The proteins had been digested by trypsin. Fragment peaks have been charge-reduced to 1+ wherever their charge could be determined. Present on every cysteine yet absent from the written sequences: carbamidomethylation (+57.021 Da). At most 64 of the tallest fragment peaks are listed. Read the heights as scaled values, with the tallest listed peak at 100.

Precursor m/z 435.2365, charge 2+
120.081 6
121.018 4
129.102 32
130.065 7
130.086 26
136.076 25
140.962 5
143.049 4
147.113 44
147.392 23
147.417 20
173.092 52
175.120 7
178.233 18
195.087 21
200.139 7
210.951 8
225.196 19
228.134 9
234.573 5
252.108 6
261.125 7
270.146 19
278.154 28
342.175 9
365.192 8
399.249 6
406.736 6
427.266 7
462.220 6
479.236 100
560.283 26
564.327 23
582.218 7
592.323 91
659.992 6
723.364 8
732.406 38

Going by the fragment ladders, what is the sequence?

From precursor m/z 435.2365 and charge 2+, the neutral mass comes to 868.458 Da.

We read the y series from the C-terminus, starting from water plus a proton (19.018):
y1 147.113: +128.095 = K
y2 278.154: +131.041 = M
y? 732.406: +454.252 = a gap, not read here
Delta mass, final y ion to intact peptide (MH+): 137.06 = H

b-ion series, N-terminus onward, starting at 1.007 (a proton):
b2 195.087: +194.080 = a gap that fits G + H (order open)
b3 252.108: +57.021 = G
b4 365.192: +113.084 = L/I
b5 479.236: +114.044 = N
b6 592.323: +113.087 = L/I
b7 723.364: +131.041 = M
From the final b ion to the whole peptide (MH+ minus water): 128.09 = K

Between the cleavages of b 195.087 and y 732.406, by the precursor mass: 57.02 = G

The peptide that matches is HGGLNLMK, with a calculated mass of 868.459 Da. The masses do not tell L from I, so that choice is not read from the ladders.

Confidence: confident
What each peak is:
mz,ion
129.102,y1-H2O
130.086,y1-NH3
147.113,y1
195.087,b2
200.139,internal-LN-CO
228.134,internal-LN
252.108,b3
261.125,y2-NH3
278.154,y2
342.175,internal-GGLN
365.192,b4
479.236,b5
564.327,a6
592.323,b6
723.364,b7
732.406,y7